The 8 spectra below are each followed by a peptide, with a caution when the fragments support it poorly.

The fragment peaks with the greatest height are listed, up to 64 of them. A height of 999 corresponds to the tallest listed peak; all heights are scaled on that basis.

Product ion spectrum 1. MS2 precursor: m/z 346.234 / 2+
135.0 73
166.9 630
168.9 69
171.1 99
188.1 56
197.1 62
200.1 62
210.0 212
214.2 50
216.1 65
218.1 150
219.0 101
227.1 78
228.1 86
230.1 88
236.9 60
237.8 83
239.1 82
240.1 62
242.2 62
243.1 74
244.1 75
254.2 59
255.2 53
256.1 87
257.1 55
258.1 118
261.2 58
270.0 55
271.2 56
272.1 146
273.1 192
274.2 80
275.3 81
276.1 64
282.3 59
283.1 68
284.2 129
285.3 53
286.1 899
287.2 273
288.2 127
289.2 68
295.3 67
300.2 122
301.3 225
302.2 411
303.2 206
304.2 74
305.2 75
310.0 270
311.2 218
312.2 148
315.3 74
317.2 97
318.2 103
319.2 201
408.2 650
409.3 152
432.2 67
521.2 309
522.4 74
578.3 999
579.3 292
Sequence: IGIPGVK[+8.0142]
P(correct): 99%
Matched intensity: 29%
Protein's organism: Homo sapiens
Marked peaks:
135.0 73 unassigned
166.9 630 unassigned
168.9 69 unassigned
171.1 99 b2
188.1 56 unassigned
197.1 62 unassigned
200.1 62 unassigned
210.0 212 unassigned
214.2 50 unassigned
216.1 65 unassigned
218.1 150 unassigned
219.0 101 unassigned
227.1 78 unassigned
228.1 86 unassigned
230.1 88 unassigned
236.9 60 unassigned
237.8 83 unassigned
239.1 82 unassigned
240.1 62 unassigned
242.2 62 unassigned
243.1 74 unassigned
244.1 75 unassigned
254.2 59 y2
255.2 53 unassigned
256.1 87 a3
257.1 55 unassigned
258.1 118 unassigned
261.2 58 unassigned
270.0 55 unassigned
271.2 56 unassigned
272.1 146 unassigned
273.1 192 unassigned
274.2 80 unassigned
275.3 81 unassigned
276.1 64 unassigned
282.3 59 unassigned
283.1 68 unassigned
284.2 129 b3
285.3 53 unassigned
286.1 899 unassigned
287.2 273 unassigned
288.2 127 unassigned
289.2 68 unassigned
295.3 67 unassigned
300.2 122 unassigned
301.3 225 unassigned
302.2 411 unassigned
303.2 206 unassigned
304.2 74 unassigned
305.2 75 unassigned
310.0 270 unassigned
311.2 218 unassigned
312.2 148 unassigned
315.3 74 unassigned
317.2 97 unassigned
318.2 103 unassigned
319.2 201 unassigned
408.2 650 y4
409.3 152 y4 isotope
432.2 67 unassigned
521.2 309 y5
522.4 74 y5 isotope
578.3 999 y6
579.3 292 y6 isotope

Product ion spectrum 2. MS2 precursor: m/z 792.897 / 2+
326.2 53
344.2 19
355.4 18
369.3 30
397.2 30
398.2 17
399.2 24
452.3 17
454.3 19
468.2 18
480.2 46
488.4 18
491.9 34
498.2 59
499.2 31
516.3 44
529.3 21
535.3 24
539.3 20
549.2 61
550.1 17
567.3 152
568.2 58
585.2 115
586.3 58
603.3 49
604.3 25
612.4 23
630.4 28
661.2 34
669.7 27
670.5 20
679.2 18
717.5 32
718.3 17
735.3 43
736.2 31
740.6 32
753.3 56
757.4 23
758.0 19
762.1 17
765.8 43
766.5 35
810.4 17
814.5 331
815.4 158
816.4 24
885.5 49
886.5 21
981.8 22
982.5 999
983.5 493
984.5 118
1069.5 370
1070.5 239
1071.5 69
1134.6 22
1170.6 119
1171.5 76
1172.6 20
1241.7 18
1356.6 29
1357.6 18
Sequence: EVDATSPAPSTSSTVK[+8.0142]
P(correct): 99%
Matched intensity: 74%
Protein's organism: Homo sapiens
Marked peaks:
326.2 53 b3-H2O
344.2 19 unassigned
355.4 18 unassigned
369.3 30 unassigned
397.2 30 b4-H2O
398.2 17 unassigned
399.2 24 unassigned
452.3 17 unassigned
454.3 19 unassigned
468.2 18 unassigned
480.2 46 unassigned
488.4 18 unassigned
491.9 34 y10++
498.2 59 b5-H2O
499.2 31 unassigned
516.3 44 b5
529.3 21 y5
535.3 24 y11++
539.3 20 unassigned
549.2 61 unassigned
550.1 17 unassigned
567.3 152 unassigned
568.2 58 unassigned
585.2 115 b6-H2O
586.3 58 b6-H2O isotope
603.3 49 b6
604.3 25 b6 isotope
612.4 23 unassigned
630.4 28 y6
661.2 34 unassigned
669.7 27 unassigned
670.5 20 unassigned
679.2 18 unassigned
717.5 32 y7
718.3 17 y7 isotope
735.3 43 unassigned
736.2 31 unassigned
740.6 32 unassigned
753.3 56 b8-H2O
757.4 23 unassigned
758.0 19 unassigned
762.1 17 unassigned
765.8 43 unassigned
766.5 35 unassigned
810.4 17 unassigned
814.5 331 y8
815.4 158 y8 isotope
816.4 24 unassigned
885.5 49 y9
886.5 21 y9 isotope
981.8 22 unassigned
982.5 999 y10
983.5 493 y10 isotope
984.5 118 unassigned
1069.5 370 y11
1070.5 239 y11 isotope
1071.5 69 unassigned
1134.6 22 unassigned
1170.6 119 y12
1171.5 76 y12 isotope
1172.6 20 unassigned
1241.7 18 unassigned
1356.6 29 y14
1357.6 18 y14 isotope

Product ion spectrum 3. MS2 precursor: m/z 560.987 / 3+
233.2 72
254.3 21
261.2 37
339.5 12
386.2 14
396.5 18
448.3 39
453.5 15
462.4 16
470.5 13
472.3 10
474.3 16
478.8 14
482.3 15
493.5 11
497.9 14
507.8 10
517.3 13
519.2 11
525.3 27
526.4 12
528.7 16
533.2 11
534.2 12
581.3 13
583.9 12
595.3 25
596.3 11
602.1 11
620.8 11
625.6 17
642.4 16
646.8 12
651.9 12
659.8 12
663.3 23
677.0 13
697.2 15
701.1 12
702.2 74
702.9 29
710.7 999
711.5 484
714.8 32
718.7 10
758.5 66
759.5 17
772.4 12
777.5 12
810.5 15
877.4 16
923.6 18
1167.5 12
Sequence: FIPR[+10.0083]ENGVYLIDVK[+8.0142]
P(correct): 75%
Other possibilities: something unlisted (confidence 25%)
Marked peaks:
233.2 72 a2
254.3 21 y2
261.2 37 b2
339.5 12 unassigned
386.2 14 unassigned
396.5 18 unassigned
448.3 39 unassigned
453.5 15 unassigned
462.4 16 unassigned
470.5 13 unassigned
472.3 10 unassigned
474.3 16 unassigned
478.8 14 unassigned
482.3 15 unassigned
493.5 11 unassigned
497.9 14 unassigned
507.8 10 unassigned
517.3 13 unassigned
519.2 11 unassigned
525.3 27 unassigned
526.4 12 unassigned
528.7 16 unassigned
533.2 11 unassigned
534.2 12 unassigned
581.3 13 unassigned
583.9 12 unassigned
595.3 25 y5
596.3 11 y5 isotope
602.1 11 unassigned
620.8 11 unassigned
625.6 17 unassigned
642.4 16 unassigned
646.8 12 unassigned
651.9 12 unassigned
659.8 12 unassigned
663.3 23 unassigned
677.0 13 unassigned
697.2 15 unassigned
701.1 12 unassigned
702.2 74 y12-H2O++
702.9 29 unassigned
710.7 999 y12++
711.5 484 unassigned
714.8 32 b12++
718.7 10 unassigned
758.5 66 y6
759.5 17 y6 isotope
772.4 12 unassigned
777.5 12 unassigned
810.5 15 unassigned
877.4 16 unassigned
923.6 18 unassigned
1167.5 12 unassigned

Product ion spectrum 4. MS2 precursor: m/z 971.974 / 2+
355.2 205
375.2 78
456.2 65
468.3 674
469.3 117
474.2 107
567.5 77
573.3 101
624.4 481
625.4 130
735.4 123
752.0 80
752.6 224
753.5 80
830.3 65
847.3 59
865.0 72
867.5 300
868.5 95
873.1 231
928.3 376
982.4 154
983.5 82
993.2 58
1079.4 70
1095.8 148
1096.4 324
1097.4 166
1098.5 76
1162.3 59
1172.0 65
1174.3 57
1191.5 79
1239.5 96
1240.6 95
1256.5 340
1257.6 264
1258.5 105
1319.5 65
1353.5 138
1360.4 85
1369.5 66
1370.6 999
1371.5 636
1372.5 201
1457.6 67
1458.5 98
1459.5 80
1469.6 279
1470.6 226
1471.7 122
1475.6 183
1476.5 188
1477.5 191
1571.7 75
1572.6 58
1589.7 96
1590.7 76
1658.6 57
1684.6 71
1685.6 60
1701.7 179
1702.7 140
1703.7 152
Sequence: VVSGMVNC[+57.0215]NDDQGVLLGR[+10.0083]
P(correct): 99%
Matched intensity: 78%
Protein's organism: Homo sapiens
Marked peaks:
355.2 205 y3
375.2 78 unassigned
456.2 65 b5-H2O
468.3 674 y4
469.3 117 y4 isotope
474.2 107 b5
567.5 77 unassigned
573.3 101 b6
624.4 481 y6
625.4 130 y6 isotope
735.4 123 y13++ or y7-NH3
752.0 80 unassigned
752.6 224 y7
753.5 80 y7 isotope
830.3 65 b8-NH3
847.3 59 b8
865.0 72 unassigned
867.5 300 y8
868.5 95 y8 isotope
873.1 231 y16++
928.3 376 unassigned
982.4 154 y9
983.5 82 y9 isotope
993.2 58 unassigned
1079.4 70 y10-NH3
1095.8 148 unassigned
1096.4 324 y10
1097.4 166 y10 isotope
1098.5 76 unassigned
1162.3 59 unassigned
1172.0 65 unassigned
1174.3 57 b11-NH3
1191.5 79 b11
1239.5 96 y11-NH3
1240.6 95 unassigned
1256.5 340 y11
1257.6 264 y11 isotope
1258.5 105 unassigned
1319.5 65 b12
1353.5 138 y12-NH3
1360.4 85 unassigned
1369.5 66 unassigned
1370.6 999 y12
1371.5 636 y12 isotope
1372.5 201 unassigned
1457.6 67 b14-H2O
1458.5 98 b14-NH3
1459.5 80 b14-NH3 isotope
1469.6 279 y13
1470.6 226 y13 isotope
1471.7 122 unassigned
1475.6 183 b14
1476.5 188 b14 isotope
1477.5 191 unassigned
1571.7 75 b15-NH3
1572.6 58 b15-NH3 isotope
1589.7 96 unassigned
1590.7 76 unassigned
1658.6 57 unassigned
1684.6 71 b16-NH3
1685.6 60 b16-NH3 isotope
1701.7 179 b16
1702.7 140 b16 isotope
1703.7 152 unassigned

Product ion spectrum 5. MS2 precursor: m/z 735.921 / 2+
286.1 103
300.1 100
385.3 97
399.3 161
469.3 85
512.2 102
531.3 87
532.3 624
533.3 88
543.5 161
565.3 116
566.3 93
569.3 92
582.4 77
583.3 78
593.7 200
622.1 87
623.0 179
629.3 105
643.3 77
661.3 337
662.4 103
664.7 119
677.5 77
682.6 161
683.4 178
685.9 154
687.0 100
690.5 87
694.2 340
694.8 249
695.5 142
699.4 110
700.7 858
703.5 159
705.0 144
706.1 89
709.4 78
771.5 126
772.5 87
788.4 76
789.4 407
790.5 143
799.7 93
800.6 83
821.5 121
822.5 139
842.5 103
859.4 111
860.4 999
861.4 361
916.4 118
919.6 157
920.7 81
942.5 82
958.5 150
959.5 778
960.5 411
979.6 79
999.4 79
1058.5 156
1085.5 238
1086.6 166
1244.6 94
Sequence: ILDAVVAQEPLHR[+10.0083]
P(correct): 99%
Matched intensity: 45%
Protein's organism: Homo sapiens
Marked peaks:
286.1 103 unassigned
300.1 100 unassigned
385.3 97 a4
399.3 161 unassigned
469.3 85 unassigned
512.2 102 b5
531.3 87 unassigned
532.3 624 y4
533.3 88 y4 isotope
543.5 161 unassigned
565.3 116 y10++
566.3 93 unassigned
569.3 92 unassigned
582.4 77 unassigned
583.3 78 a6
593.7 200 unassigned
622.1 87 unassigned
623.0 179 y11++
629.3 105 unassigned
643.3 77 y5-H2O
661.3 337 y5
662.4 103 y5 isotope
664.7 119 unassigned
677.5 77 unassigned
682.6 161 unassigned
683.4 178 unassigned
685.9 154 unassigned
687.0 100 unassigned
690.5 87 unassigned
694.2 340 unassigned
694.8 249 unassigned
695.5 142 unassigned
699.4 110 unassigned
700.7 858 unassigned
703.5 159 unassigned
705.0 144 unassigned
706.1 89 unassigned
709.4 78 unassigned
771.5 126 unassigned
772.5 87 unassigned
788.4 76 unassigned
789.4 407 y6
790.5 143 y6 isotope
799.7 93 unassigned
800.6 83 unassigned
821.5 121 unassigned
822.5 139 unassigned
842.5 103 unassigned
859.4 111 unassigned
860.4 999 y7
861.4 361 y7 isotope
916.4 118 unassigned
919.6 157 unassigned
920.7 81 unassigned
942.5 82 y8-NH3
958.5 150 unassigned
959.5 778 y8
960.5 411 y8 isotope
979.6 79 unassigned
999.4 79 unassigned
1058.5 156 y9
1085.5 238 unassigned
1086.6 166 unassigned
1244.6 94 y11

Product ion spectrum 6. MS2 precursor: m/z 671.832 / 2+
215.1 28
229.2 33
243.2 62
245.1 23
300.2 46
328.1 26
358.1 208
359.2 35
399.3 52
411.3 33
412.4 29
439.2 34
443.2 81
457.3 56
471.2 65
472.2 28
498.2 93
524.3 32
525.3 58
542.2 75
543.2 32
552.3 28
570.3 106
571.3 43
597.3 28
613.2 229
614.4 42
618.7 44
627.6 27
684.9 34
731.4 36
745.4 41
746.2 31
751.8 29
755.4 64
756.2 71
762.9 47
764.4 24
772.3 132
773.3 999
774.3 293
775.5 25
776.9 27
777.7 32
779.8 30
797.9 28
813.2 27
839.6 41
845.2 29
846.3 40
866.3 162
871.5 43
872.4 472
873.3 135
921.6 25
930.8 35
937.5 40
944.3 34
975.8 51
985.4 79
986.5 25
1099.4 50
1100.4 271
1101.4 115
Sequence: LEDLVC[+57.0215]DVVDR[+10.0083]
P(correct): 99%
Matched intensity: 69%
Protein's organism: Homo sapiens
Marked peaks:
215.1 28 a2
229.2 33 unassigned
243.2 62 b2
245.1 23 unassigned
300.2 46 y2
328.1 26 unassigned
358.1 208 b3
359.2 35 b3 isotope
399.3 52 y3
411.3 33 unassigned
412.4 29 unassigned
439.2 34 unassigned
443.2 81 a4
457.3 56 unassigned
471.2 65 b4
472.2 28 b4 isotope
498.2 93 y4
524.3 32 unassigned
525.3 58 unassigned
542.2 75 unassigned
543.2 32 unassigned
552.3 28 b5-H2O
570.3 106 b5
571.3 43 b5 isotope
597.3 28 unassigned
613.2 229 y5
614.4 42 y5 isotope
618.7 44 unassigned
627.6 27 unassigned
684.9 34 unassigned
731.4 36 unassigned
745.4 41 unassigned
746.2 31 unassigned
751.8 29 unassigned
755.4 64 y6-H2O
756.2 71 unassigned
762.9 47 unassigned
764.4 24 unassigned
772.3 132 unassigned
773.3 999 y6
774.3 293 y6 isotope
775.5 25 unassigned
776.9 27 unassigned
777.7 32 unassigned
779.8 30 unassigned
797.9 28 unassigned
813.2 27 unassigned
839.6 41 unassigned
845.2 29 b7
846.3 40 unassigned
866.3 162 unassigned
871.5 43 unassigned
872.4 472 y7
873.3 135 y7 isotope
921.6 25 unassigned
930.8 35 unassigned
937.5 40 unassigned
944.3 34 b8
975.8 51 unassigned
985.4 79 y8
986.5 25 y8 isotope
1099.4 50 unassigned
1100.4 271 y9
1101.4 115 y9 isotope

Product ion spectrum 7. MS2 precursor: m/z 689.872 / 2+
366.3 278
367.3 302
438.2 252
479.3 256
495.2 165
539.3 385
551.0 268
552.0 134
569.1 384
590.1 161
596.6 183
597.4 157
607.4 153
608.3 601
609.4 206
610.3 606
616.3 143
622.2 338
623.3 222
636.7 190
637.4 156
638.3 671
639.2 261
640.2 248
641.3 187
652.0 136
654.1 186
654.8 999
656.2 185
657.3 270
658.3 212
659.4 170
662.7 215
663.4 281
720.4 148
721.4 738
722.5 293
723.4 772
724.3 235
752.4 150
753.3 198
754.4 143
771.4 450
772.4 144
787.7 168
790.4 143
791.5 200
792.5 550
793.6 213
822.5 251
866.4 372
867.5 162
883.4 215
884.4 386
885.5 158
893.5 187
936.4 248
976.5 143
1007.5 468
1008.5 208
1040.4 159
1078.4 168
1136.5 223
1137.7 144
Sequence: ELENTALELSQK[+4.0251]
P(correct): 99%
Matched intensity: 31%
Protein's organism: Homo sapiens
Marked peaks:
366.3 278 y3
367.3 302 unassigned
438.2 252 unassigned
479.3 256 y4
495.2 165 unassigned
539.3 385 unassigned
551.0 268 unassigned
552.0 134 unassigned
569.1 384 y10++ or b5-H2O
590.1 161 unassigned
596.6 183 unassigned
597.4 157 unassigned
607.4 153 unassigned
608.3 601 y5
609.4 206 y5 isotope
610.3 606 unassigned
616.3 143 unassigned
622.2 338 unassigned
623.3 222 unassigned
636.7 190 unassigned
637.4 156 unassigned
638.3 671 unassigned
639.2 261 unassigned
640.2 248 unassigned
641.3 187 unassigned
652.0 136 unassigned
654.1 186 unassigned
654.8 999 unassigned
656.2 185 unassigned
657.3 270 unassigned
658.3 212 unassigned
659.4 170 unassigned
662.7 215 unassigned
663.4 281 unassigned
720.4 148 unassigned
721.4 738 y6
722.5 293 y6 isotope
723.4 772 unassigned
724.3 235 unassigned
752.4 150 unassigned
753.3 198 b7-H2O
754.4 143 unassigned
771.4 450 b7
772.4 144 b7 isotope
787.7 168 unassigned
790.4 143 unassigned
791.5 200 unassigned
792.5 550 y7
793.6 213 y7 isotope
822.5 251 unassigned
866.4 372 unassigned
867.5 162 unassigned
883.4 215 unassigned
884.4 386 unassigned
885.5 158 unassigned
893.5 187 y8
936.4 248 unassigned
976.5 143 unassigned
1007.5 468 y9
1008.5 208 y9 isotope
1040.4 159 unassigned
1078.4 168 unassigned
1136.5 223 y10
1137.7 144 y10 isotope

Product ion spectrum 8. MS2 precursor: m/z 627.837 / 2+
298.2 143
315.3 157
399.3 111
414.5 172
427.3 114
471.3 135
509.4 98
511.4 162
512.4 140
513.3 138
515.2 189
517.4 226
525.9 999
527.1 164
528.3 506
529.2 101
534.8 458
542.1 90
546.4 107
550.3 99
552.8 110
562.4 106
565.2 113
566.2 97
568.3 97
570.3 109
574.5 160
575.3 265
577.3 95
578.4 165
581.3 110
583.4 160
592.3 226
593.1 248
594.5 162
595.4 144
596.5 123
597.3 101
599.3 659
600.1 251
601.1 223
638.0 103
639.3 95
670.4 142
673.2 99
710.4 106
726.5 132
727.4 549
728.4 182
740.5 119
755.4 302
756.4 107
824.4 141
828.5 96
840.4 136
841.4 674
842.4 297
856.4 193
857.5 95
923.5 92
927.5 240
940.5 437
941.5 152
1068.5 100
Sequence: SVQVNGAATELR[+10.0083]
P(correct): 99%
Matched intensity: 50%
Protein's organism: Homo sapiens
Marked peaks:
298.2 143 y2
315.3 157 b3
399.3 111 unassigned
414.5 172 unassigned
427.3 114 y3
471.3 135 unassigned
509.4 98 unassigned
511.4 162 unassigned
512.4 140 unassigned
513.3 138 unassigned
515.2 189 unassigned
517.4 226 unassigned
525.9 999 y10-H2O++
527.1 164 unassigned
528.3 506 y4 or b5
529.2 101 unassigned
534.8 458 y10++
542.1 90 unassigned
546.4 107 unassigned
550.3 99 unassigned
552.8 110 unassigned
562.4 106 unassigned
565.2 113 unassigned
566.2 97 unassigned
568.3 97 b6-NH3
570.3 109 unassigned
574.5 160 unassigned
575.3 265 unassigned
577.3 95 unassigned
578.4 165 unassigned
581.3 110 y5-H2O
583.4 160 unassigned
592.3 226 unassigned
593.1 248 unassigned
594.5 162 unassigned
595.4 144 unassigned
596.5 123 unassigned
597.3 101 unassigned
599.3 659 y5
600.1 251 y5 isotope
601.1 223 unassigned
638.0 103 unassigned
639.3 95 b7-NH3
670.4 142 y6
673.2 99 unassigned
710.4 106 unassigned
726.5 132 unassigned
727.4 549 y7
728.4 182 y7 isotope
740.5 119 unassigned
755.4 302 unassigned
756.4 107 unassigned
824.4 141 y8-NH3
828.5 96 unassigned
840.4 136 unassigned
841.4 674 y8
842.4 297 y8 isotope
856.4 193 unassigned
857.5 95 unassigned
923.5 92 y9-NH3
927.5 240 unassigned
940.5 437 y9
941.5 152 y9 isotope
1068.5 100 y10

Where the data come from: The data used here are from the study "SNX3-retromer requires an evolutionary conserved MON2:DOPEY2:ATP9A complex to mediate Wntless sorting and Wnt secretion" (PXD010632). The sample analysed here came from Homo sapiens. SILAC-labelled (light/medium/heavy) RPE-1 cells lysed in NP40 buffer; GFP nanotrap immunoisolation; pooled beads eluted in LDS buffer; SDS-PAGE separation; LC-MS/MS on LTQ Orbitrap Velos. The sample: strain: RPE-1; material: cell lysate; extract: GFP nanotrap immunoprecipitation; silac channels: GFP (light), GFP-SNX3 (medium), GFP-SNX12 (heavy). Proteins were cut into peptides with trypsin. Mass spectrometer: LTQ Orbitrap Velos. Fragmentation method: CID. Expect fragment mass errors of up to 0.5 m/z.